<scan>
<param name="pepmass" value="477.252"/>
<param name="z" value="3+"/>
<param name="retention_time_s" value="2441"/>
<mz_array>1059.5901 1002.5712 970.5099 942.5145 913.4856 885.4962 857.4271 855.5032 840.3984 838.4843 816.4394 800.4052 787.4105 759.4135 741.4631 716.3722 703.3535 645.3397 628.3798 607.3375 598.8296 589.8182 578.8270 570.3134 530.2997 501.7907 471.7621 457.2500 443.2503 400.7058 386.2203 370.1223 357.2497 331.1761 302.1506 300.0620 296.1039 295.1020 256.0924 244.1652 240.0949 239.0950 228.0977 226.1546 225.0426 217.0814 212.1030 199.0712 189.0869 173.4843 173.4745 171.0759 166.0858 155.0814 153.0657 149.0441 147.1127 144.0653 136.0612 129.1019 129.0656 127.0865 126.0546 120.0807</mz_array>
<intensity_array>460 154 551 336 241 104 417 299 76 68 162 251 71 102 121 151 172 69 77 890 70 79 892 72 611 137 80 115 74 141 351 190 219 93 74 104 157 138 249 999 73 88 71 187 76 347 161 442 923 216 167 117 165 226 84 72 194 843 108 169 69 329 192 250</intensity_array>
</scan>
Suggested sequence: DTGPGFNLRDLPK, high
PTMs: none | Calculated monoisotopic mass: 1428.7361 Da | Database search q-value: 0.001 | Protein: ATP-binding protein (K1I37_03100, T0BKL5) | Location: 260-272
Marked peaks: 244.17 y2, 189.09 a2, 578.83 y10^2+, 607.34 y11^2+, 530.30 y9^2+, 1059.59 y9, 199.07 b2-H2O, 386.22 y10^3+, 217.08 b2, 127.09 internal GP-CO, 855.50 y7, 120.08 imm. F, 256.09 b3-H2O, 155.08 internal GP, 357.25 y3, 147.11 y1, 226.15 y2-H2O, 129.10 y1-H2O, 212.10 internal GPG, 1002.57 y8, 501.79 y8^2+, 741.46 y6, 628.38 y5, 302.15 internal PGF, 570.31 y10-NH3^2+, 598.83 y11-NH3^2+, 838.48 y7-NH3

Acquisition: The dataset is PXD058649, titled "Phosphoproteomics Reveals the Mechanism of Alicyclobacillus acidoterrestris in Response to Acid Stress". Sample organism: Alicyclobacillus acidoterrestris. Experimental condition: material: cells; medium: AAM medium. The enzyme used for digestion was trypsin. MS/MS on Q Exactive HF, fragmentation by HCD.